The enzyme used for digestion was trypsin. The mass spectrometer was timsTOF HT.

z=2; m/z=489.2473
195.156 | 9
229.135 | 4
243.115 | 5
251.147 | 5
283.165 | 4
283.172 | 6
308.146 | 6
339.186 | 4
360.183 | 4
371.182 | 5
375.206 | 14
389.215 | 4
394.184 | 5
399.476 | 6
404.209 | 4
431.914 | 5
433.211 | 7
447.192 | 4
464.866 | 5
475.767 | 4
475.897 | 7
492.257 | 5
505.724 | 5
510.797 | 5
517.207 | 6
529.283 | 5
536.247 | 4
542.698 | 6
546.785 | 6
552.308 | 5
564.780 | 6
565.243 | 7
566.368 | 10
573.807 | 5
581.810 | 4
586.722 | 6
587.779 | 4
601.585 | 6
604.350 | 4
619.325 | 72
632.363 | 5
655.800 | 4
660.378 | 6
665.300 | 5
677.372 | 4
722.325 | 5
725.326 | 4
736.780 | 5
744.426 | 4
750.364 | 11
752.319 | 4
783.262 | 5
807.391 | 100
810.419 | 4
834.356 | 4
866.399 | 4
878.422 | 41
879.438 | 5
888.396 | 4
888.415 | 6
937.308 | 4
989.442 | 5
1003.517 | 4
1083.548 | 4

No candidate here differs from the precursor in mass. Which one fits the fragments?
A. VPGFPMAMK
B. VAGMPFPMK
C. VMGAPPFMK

B, that is, VAGMPFPMK.

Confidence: 0.99
Identified fragments: 807.391 y7; 619.325 y5; 878.422 y8; 375.206 y3; 750.364 y6